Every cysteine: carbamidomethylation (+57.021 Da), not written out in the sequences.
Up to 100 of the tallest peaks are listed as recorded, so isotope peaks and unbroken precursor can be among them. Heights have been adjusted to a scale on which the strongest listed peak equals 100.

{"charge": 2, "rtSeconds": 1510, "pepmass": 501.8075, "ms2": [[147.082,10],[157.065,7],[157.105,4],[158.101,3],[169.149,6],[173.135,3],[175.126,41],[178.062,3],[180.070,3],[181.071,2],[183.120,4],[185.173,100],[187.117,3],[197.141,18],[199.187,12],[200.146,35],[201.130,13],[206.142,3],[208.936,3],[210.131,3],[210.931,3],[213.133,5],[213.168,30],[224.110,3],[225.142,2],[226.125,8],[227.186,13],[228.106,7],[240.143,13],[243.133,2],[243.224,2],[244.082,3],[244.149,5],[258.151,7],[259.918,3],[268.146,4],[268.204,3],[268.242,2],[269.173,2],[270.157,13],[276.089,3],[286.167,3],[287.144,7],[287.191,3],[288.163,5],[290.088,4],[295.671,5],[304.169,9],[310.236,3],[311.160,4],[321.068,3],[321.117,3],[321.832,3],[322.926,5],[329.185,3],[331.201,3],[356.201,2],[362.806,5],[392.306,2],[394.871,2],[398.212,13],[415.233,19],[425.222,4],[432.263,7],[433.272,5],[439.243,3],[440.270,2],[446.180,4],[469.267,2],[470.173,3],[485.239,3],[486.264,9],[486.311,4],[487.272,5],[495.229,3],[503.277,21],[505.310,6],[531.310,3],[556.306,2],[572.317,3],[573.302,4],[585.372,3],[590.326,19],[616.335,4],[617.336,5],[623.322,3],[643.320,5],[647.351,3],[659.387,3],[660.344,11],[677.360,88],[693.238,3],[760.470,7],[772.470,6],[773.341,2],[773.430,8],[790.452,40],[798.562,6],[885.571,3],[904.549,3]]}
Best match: VLLSSAKER
Posterior probability: 99%
Elemental formula: C43H79N13O14
Mass error: +13.5 ppm
Share of listed intensity explained: 51%
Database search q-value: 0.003
From protein: Albumin (ALB, P49822)
Residues whose order the peaks leave open: V1-L2, S5-A6
Peak assignments: a2 (185.17), y6 (677.36), y1 (175.13), y7 (790.45), b2 (213.17), y5 (590.33), y3-NH3 (415.23), y6-NH3 (660.34), y4-NH3 (486.26), y2 (304.17), y7-NH3 (773.43), y2-NH3 (287.14), y3 (432.26), y7-H2O (772.47), y4-NH3 13C (487.27), y5++ (295.67), int(LSS) (288.16), y5-NH3 (573.30), int(AKE) (329.19), y5-H2O (572.32)

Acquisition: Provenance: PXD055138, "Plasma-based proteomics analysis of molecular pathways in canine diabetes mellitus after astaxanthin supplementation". Sampled organism(s): Canis lupus familiaris. Label-free plasma proteomics examined how diabetes mellitus alters the canine plasma proteome and whether 90 days of daily oral astaxanthin supplementation, given alongside standard treatment, shifts it. Diabetic dogs were sampled before (day 0) and after (day 90) supplementation, and clinically healthy dogs were sampled once as controls. Plasma samples were pooled within each group before analysis. Conditions of this sample: material: blood plasma (pooled within group); health: diabetes mellitus; time: day 0; method: nano-LC C18, positive mode, Q-TOF compact, label-free. Proteolysis: trypsin.